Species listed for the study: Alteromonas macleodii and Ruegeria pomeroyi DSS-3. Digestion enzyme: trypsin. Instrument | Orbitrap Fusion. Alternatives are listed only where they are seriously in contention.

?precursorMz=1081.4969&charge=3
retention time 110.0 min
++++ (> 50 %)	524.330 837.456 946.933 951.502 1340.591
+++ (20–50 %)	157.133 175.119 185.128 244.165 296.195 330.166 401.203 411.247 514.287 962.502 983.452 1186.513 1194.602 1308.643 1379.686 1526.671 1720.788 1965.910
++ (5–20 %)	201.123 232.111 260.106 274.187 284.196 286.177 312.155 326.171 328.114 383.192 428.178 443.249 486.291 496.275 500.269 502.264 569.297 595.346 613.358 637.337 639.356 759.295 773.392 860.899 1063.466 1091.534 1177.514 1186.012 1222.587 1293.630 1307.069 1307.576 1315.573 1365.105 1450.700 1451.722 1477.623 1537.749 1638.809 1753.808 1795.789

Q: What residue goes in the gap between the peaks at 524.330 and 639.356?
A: The difference is 115.026, which corresponds to aspartate (D), residue mass 115.027.

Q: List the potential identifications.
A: ALTDLVC(+57.02)VSSAC(+57.02)PDDTSAANGWNPTDIHVR
Conf.: almost certain

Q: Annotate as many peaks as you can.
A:
a2	157.133
y1	175.119
b2	185.128
int VC(+57.02)-CO	232.111
int VC(+57.02)	260.106
y2	274.187
b3	286.177
int LTD-H2O	312.155
int PDD	328.114
int LTD	330.166
b4-H2O	383.192
b4	401.203
y3	411.247
int NPTD	428.178
int LTDL	443.249
a5	486.291
b5-H2O	496.275
b5	514.287
y4	524.330
y9²⁺	569.297
b6-H2O	595.346
b6	613.358
y5	639.356
b7	773.392
y7	837.456
y8	951.502
y18²⁺	983.452
y19²⁺	1063.466
y22-NH3²⁺	1177.514
y22²⁺	1186.012
y22²⁺+i	1186.513
y10	1194.602
y24-NH3²⁺	1307.069
y24-NH3²⁺+i	1307.576
y11	1308.643
y24²⁺	1315.573
y25²⁺	1365.105
y12	1379.686
y14	1537.749
y15	1638.809
y16	1753.808
y18	1965.910

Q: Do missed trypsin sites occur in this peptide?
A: It has none.

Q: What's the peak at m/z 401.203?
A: The ion b4 accounts for m/z 401.203: the first 4 residues (ALTD), charge 1+.

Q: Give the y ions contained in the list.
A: y1, y2, y3, y4, y5, y7, y8, y9, y10, y11, y12, y14, y15, y16, y18, y19, y22, y24 and y25.

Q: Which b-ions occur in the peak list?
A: b2, b3, b4, b5, b6 and b7.